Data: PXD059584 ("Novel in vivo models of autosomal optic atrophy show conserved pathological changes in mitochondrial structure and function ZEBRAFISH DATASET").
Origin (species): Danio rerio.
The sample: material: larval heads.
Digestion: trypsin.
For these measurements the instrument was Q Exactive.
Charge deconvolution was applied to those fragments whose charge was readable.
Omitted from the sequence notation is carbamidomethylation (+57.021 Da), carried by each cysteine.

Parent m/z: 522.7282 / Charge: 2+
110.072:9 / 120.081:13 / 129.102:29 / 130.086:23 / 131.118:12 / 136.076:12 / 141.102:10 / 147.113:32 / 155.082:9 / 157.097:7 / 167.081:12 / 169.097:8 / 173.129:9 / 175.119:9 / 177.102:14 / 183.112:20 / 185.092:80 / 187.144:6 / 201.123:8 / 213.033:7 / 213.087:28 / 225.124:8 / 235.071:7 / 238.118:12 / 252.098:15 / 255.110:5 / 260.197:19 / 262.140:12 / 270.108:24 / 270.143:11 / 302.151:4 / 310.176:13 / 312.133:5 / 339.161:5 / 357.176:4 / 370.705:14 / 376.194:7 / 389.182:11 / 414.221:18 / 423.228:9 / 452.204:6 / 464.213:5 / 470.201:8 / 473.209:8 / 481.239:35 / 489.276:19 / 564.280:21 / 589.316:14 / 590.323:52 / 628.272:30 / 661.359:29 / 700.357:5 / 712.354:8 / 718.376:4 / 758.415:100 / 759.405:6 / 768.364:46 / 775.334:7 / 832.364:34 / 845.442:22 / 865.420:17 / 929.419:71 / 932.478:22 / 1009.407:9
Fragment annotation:
imm. F	120.081
y1-H2O	129.102
y1-NH3	130.086
imm. Y	136.076
y1	147.113
a2	185.092
b2	213.087
b3-H2O	252.098
b3	270.108
int PGF	302.151
y2	310.176
y4-NH3	464.213
y4	481.239
y5-CH4SO	564.280
y5	628.272
y7-CH4SO	768.364
y7	832.364
y8-CH4SO	865.420
y8	929.419
Match: DPGFM[+15.9949]GNYK (prob. 0.99)
Monoisotopic mass: 1043.4382 Da
Error: +3.5 ppm
Backbone bonds with an ion: 7 of 8
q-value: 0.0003
Source protein: Beta-crystallin B1 (crybb1, Q6DGZ8)
Residues: 34-42
Neutral mass: 1043.442 Da
Order not fixed by the main ion series: G6-N7